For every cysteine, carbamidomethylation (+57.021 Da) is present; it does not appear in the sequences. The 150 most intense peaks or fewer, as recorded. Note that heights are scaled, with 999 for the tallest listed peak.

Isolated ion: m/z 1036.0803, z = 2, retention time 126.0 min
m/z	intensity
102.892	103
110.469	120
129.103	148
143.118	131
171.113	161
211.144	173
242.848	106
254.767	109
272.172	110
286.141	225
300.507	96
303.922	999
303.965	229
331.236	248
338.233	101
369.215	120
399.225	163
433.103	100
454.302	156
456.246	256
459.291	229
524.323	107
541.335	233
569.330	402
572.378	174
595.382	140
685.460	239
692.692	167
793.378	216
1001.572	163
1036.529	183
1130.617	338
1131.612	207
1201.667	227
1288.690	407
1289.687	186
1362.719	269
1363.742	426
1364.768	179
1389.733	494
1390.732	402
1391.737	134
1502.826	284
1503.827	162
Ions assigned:
331.236 y3
459.291 y4
572.378 y5
685.460 y6
1001.572 y9
1130.617 y10
1201.667 y11
1288.690 y12
1389.733 y13
1502.826 y14
171.113 b2
399.225 b4
456.246 b5
569.330 b6
129.103 y1-H2O
143.118 a2
541.335 a6
286.141 LDG internal
454.302 VLLQ internal
1131.612 y10 isotope
1289.687 y12 isotope
1390.732 y13 isotope
1391.737 y13 2nd isotope
1503.827 y14 isotope
Potential peptides: {"AVLDGLLTSAECGVLLQLAK": 0.98}
Modifications: only the fixed ones; Monoisotopic mass: 2070.1395 Da; Precursor error: +3.2 ppm; Backbone bonds with an ion: 13 of 19; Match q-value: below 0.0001; Source protein: Prolyl 3-hydroxylase 3 (P3h3, Q8CG70); Protein positions: 463-482

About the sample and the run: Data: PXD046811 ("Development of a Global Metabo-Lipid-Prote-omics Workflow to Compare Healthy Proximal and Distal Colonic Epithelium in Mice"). Sample source (organism): Mus musculus. Sample conditions: genotype: wild type; health: healthy. Peptides were produced with trypsin as the protease. Instrument: Q Exactive HF-X; fragmentation: HCD.